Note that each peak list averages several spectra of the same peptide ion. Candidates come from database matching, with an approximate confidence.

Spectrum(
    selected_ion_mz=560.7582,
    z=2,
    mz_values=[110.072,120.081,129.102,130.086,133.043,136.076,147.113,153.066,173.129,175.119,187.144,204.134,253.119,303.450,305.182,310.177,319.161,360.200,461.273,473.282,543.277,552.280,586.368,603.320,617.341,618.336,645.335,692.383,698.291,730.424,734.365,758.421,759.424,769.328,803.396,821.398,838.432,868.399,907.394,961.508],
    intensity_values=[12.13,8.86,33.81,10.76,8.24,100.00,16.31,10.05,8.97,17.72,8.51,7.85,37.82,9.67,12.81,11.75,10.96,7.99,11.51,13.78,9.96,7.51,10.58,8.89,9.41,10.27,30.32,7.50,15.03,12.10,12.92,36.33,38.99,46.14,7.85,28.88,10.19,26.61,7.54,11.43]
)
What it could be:
- THVDGGMAVYA [good, 90%]
Monoisotopic mass: 1119.5019 Da
Share of listed intensity explained: 35%
Bonds covered: 3 of 10
Explained peaks:
  136.076 immonium Y
  769.328 b8
  253.119 y2
  868.399 b9
  698.291 b7
  110.072 immonium H
  310.177 a3

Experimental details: The material is from Escherichia coli. Peptide fragmentation: HCD.